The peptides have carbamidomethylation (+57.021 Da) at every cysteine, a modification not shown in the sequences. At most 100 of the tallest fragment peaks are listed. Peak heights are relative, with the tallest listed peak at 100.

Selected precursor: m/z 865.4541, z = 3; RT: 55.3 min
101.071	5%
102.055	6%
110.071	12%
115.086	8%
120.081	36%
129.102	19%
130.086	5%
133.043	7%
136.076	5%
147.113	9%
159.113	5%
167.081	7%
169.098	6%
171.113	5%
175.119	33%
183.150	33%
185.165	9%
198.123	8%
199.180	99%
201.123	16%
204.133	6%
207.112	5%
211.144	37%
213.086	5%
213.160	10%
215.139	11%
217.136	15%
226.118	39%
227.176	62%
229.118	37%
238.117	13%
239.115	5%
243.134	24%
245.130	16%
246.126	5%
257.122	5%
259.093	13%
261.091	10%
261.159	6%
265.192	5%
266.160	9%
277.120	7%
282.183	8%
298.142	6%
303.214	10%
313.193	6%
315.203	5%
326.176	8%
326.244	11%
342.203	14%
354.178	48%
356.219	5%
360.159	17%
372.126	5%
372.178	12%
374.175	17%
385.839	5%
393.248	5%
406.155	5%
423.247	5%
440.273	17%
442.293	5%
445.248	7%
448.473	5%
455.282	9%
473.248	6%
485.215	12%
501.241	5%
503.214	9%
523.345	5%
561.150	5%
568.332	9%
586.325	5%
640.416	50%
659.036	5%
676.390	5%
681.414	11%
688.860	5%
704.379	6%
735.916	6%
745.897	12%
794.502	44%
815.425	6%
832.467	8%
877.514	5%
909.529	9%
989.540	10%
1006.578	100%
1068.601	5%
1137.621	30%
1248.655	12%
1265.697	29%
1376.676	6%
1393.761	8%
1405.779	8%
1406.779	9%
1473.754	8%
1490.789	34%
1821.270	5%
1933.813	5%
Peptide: LIVEMLEEFPQQMPDLLQHKR
ID confidence: almost certain
Competing matches: -
Mods: none; Theoretical neutral mass: 2593.3397 Da; Error: +0.3 ppm; Observed mass: 2593.340 Da; Stretches of unproven order: L6-F9, P10-Q12
Ions assigned: Q immonium (101.071) | E immonium (102.055) | H immonium (110.071) | F immonium (120.081) | y1 (175.119) | int IV-CO (185.165) | int PQ-CO (198.123) | a2 (199.180) | int VE-CO (201.123) | int PD (213.086) | int IV (213.160) | int LE-CO (215.139) | int ML-CO (217.136) | int PQ (226.118) | b2 (227.176) | int VE (229.118) | int LE (243.134) | int ML (245.130) | int EE (259.093) | int EM (261.091) | int HK (266.160) | int EF (277.120) | y2 (303.214) | b3 (326.244) | int IVE (342.203) | int PQQ (354.178) | int VEM (360.159) | int LEE (372.178) | int EML (374.175) | y3-NH3 (423.247) | y3 (440.273) | b4 (455.282) | int PQQM (485.215) | int EMLE (503.214) | y4 (568.332) | b5 (586.325) | y5 (681.414) | y11-NH3++ (688.860) | y12++ (745.897) | y6 (794.502) | y7 (909.529) | y8 (1006.578) | y9 (1137.621) | y10-NH3 (1248.655) | y12-NH3 (1473.754) | y12 (1490.789)

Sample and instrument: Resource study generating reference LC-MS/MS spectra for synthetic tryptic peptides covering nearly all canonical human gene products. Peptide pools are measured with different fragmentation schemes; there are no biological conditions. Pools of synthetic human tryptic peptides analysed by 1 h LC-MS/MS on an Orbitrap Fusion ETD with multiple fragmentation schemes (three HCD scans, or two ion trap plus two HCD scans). Experimental condition: run type: standard. Peptides were fragmented with HCD. Sample: chemically synthesised peptides.